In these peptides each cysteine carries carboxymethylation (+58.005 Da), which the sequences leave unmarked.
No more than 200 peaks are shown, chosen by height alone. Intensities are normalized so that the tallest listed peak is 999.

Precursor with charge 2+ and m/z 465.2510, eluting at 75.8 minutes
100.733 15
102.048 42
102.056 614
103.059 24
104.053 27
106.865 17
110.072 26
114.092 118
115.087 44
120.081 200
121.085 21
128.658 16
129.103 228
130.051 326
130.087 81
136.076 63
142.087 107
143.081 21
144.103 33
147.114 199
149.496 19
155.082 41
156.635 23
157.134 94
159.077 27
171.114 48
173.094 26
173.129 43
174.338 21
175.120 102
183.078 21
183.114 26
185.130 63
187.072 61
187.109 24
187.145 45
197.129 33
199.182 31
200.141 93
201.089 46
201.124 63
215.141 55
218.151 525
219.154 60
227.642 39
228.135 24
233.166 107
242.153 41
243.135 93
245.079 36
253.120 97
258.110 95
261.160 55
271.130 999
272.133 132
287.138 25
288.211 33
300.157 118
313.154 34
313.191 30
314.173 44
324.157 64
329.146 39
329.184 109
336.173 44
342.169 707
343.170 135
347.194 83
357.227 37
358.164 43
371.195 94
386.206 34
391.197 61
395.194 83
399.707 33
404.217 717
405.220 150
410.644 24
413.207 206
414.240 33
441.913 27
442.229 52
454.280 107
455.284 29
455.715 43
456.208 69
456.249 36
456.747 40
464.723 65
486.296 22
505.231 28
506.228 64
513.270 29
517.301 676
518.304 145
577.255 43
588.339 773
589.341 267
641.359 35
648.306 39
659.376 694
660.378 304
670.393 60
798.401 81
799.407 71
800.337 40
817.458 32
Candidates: {"(+27.99)-LEAALGEAK": "80%", "none of these": "20%"}
Precursor neutral mass: 928.487 Da
Ion assignments:
y1 +K: 147.114
y2 +A: 218.151
y3 +E: 347.194
y4 +G: 404.217
y5 +L: 517.301
y6 +A: 588.339
y7 +A: 659.376
b1 +(+27.99)-L: 142.087
b2 +E: 271.130
b3 +A: 342.169
b4 +A: 413.207
y1-18: 129.103
y1-17: 130.087
y2-18: 200.141
y2-17: 201.124
y3-18: 329.184
y4-18: 386.206
b2-18: 253.120
b3-18: 324.157
b4-18: 395.194
a1: 114.092
a2: 243.135
a3: 314.173
precursor-18^2: 456.249
internal AA-28: 115.087
internal AA: 143.081
internal AL-28: 157.134
internal GE-28: 159.077
internal LG: 171.114
internal EA-28: 173.094
internal EA-18: 183.078
internal AL: 185.130
internal GE: 187.072
internal EA: 201.089
internal ALG: 242.153
internal GEA: 258.110
internal LGE: 300.157
internal AALG: 313.191
internal ALGE: 371.195
imm E: 102.056
imm E isotope: 103.059
y2 isotope: 219.154
b2 isotope: 272.133
b3 isotope: 343.170
y4 isotope: 405.220
precursor-18^2 isotope: 456.747
y5 isotope: 518.304
y6 isotope: 589.341
y7 isotope: 660.378

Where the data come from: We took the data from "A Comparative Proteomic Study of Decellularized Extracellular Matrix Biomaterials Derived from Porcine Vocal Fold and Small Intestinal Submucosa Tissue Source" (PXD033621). Sampled organism(s): Sus scrofa. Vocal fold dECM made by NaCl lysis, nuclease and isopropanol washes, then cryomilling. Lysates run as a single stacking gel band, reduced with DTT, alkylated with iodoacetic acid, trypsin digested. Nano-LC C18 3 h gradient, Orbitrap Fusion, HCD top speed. The sample: material: vocal fold; treatment: decellularized. Proteins were cut into peptides with trypsin. Instrument used: Orbitrap Fusion.